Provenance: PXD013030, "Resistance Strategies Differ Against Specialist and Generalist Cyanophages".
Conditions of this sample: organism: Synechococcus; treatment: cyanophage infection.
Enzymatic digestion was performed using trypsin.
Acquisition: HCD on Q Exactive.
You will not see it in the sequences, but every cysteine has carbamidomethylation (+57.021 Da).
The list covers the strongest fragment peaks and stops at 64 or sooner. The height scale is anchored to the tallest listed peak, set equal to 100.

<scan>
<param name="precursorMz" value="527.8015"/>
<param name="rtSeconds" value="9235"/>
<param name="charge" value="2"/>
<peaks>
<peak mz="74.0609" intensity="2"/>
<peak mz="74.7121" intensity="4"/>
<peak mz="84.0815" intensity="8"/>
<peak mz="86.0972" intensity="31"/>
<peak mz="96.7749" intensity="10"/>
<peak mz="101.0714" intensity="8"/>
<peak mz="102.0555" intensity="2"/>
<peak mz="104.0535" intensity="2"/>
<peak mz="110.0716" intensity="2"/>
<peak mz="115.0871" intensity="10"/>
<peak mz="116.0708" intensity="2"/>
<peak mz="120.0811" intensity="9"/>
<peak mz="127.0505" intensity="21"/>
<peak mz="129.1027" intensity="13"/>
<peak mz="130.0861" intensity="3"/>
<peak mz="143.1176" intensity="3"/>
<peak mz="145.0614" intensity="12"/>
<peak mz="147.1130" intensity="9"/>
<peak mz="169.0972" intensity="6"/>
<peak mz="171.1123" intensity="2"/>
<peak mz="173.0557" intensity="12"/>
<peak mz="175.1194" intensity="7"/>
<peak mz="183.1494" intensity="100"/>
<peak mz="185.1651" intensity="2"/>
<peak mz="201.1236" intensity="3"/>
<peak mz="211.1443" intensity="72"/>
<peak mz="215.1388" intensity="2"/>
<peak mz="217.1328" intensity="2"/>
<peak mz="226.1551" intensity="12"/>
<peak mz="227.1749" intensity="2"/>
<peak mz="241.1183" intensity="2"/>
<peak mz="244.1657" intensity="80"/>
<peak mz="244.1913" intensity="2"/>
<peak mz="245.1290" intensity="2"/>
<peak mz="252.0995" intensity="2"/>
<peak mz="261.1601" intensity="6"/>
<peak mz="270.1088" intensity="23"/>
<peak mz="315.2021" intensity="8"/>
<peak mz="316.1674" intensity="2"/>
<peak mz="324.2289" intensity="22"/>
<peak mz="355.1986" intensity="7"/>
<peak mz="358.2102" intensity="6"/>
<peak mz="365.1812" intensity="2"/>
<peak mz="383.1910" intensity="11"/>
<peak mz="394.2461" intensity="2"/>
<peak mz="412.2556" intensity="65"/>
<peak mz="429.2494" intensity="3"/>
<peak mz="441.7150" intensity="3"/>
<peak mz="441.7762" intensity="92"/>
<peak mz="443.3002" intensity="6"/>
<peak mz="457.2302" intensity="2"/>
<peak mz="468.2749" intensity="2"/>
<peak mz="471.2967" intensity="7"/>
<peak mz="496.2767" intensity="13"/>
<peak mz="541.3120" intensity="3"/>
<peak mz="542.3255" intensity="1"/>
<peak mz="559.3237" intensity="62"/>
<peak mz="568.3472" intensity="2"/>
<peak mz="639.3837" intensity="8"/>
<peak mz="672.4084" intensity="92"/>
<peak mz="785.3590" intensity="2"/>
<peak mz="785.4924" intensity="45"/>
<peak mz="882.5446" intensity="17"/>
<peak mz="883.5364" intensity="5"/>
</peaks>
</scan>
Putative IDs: {"GDPLLFPAPK": "likely, 65%", "GDPILFPAPK": "unlikely, 30%"}
These differ only by I and L, which have the same mass.
Measured neutral mass: 1053.588 Da
Assignments (first sequence): immonium K-NH3 = 84.0815; immonium L/I = 86.0972; immonium F = 120.0811; y1-H2O = 129.1027; y1-NH3 = 130.0861; a2 = 145.0614; y1 = 147.1130; PA internal = 169.0972; b2 = 173.0557; PL-CO internal = 183.1494; PL internal = 211.1443; FP-CO internal = 217.1328; y2-H2O = 226.1551; LL internal = 227.1749; y2 = 244.1657; FP internal = 245.1290; b3-H2O = 252.0995; LF internal = 261.1601; b3 = 270.1088; y3 = 315.2021; FPA internal = 316.1674; PLL internal = 324.2289; a4 = 355.1986; LFP internal = 358.2102; b4-H2O = 365.1812; b4 = 383.1910; y4-H2O = 394.2461; y4 = 412.2556; LFPA internal = 429.2494; y8²⁺ = 441.7762; PLLF internal = 471.2967; b5 = 496.2767; y5 = 559.3237; PLLFP internal = 568.3472; PLLFPA internal = 639.3837; y6 = 672.4084; y7 = 785.4924; y8 = 882.5446